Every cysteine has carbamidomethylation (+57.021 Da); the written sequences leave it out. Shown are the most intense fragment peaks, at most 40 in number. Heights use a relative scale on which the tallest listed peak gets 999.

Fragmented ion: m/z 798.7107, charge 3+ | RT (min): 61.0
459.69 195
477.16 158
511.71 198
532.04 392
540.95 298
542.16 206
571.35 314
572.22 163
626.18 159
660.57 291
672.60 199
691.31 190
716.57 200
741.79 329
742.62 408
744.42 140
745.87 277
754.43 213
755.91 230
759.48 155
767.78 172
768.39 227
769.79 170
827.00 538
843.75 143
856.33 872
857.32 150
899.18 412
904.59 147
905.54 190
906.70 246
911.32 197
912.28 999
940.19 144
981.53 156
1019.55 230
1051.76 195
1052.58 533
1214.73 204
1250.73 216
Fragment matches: b4 = 477.16 | y6 = 571.35 | b12++ = 672.60 | y8 = 741.79 | b13++ = 745.87 | b15++ = 856.33 | y9 = 904.59 | y17++ = 911.32 | b16++ = 912.28 | y10 = 1051.76 | y11 = 1214.73
Peptide matches:
#1 DSHHPASSFN(deam)VYFYGIPQGAKA (fair)
Neutral mass: 2393.110 Da

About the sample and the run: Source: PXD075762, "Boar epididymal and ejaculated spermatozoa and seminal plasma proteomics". The specimen is from Sus scrofa domesticus. Sample details: strain: Pietrain; material: ejaculated spermatozoa; health: mature fertile; fraction: gel band 16; extract: SDS extraction, SDS-PAGE in-gel tryptic digest. Protease: trypsin. MS instrument: LTQ Orbitrap Velos | fragmentation: CID. MS2 resolution: low (0.5 m/z tolerance).